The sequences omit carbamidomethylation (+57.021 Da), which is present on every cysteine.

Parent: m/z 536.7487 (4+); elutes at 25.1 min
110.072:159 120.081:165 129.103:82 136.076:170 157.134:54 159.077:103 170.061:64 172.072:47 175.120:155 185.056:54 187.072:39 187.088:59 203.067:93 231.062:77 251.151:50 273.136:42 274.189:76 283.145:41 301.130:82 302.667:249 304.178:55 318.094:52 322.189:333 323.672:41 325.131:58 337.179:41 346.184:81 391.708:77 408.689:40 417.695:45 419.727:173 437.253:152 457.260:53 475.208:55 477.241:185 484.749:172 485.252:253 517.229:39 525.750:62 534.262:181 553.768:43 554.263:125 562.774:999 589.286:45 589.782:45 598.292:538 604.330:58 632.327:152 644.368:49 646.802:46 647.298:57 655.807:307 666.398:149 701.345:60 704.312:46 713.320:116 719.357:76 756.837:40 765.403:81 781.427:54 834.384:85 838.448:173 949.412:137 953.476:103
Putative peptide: ALHYFSDDAGNDGDKTYVR
Certainty: 0.99
Mods: none | Calculated monoisotopic mass: 2142.9607 Da | Intensity explained: 85% | Bonds covered: 15 of 18 | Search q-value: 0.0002 | Stretches of unproven order: A1-H3, K15-T16
Identified fragments:
mz,ion
562.774,y10²⁺
598.292,y11²⁺
322.189,b3
655.807,y12²⁺
485.252,b4
477.241,y8²⁺
534.262,y9²⁺
838.448,y7
419.727,y7²⁺
136.076,imm(Y)
120.081,imm(F)
110.072,imm(H)
175.120,y1
632.327,b5
437.253,y3
666.398,y5
949.412,b8
554.263,y10-NH3²⁺
713.320,y13²⁺
159.077,internal-DA-CO
953.476,y8
203.067,internal-SD
834.384,b7
301.130,internal-HY
231.062,internal-DD
274.189,y2
719.357,b6
525.750,y9-NH3²⁺
701.345,b6-H2O
604.330,a5
647.298,y12-NH3²⁺
475.208,b8²⁺
304.178,b3-H2O
157.134,a2
781.427,y6
185.056,internal-SD-H2O
457.260,a4
318.094,internal-SDD
251.151,internal-LH
172.072,internal-GN
704.312,y13-H2O²⁺
646.802,y12-H2O²⁺
417.695,b7²⁺
589.782,y11-NH3²⁺
589.286,y11-H2O²⁺
553.768,y10-H2O²⁺
273.136,internal-HY-CO
408.689,b7-H2O²⁺
756.837,y14²⁺
187.072,internal-DA

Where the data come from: Digestion protease: trypsin. For these measurements the instrument was Orbitrap Fusion Lumos and fragmentation was done by HCD.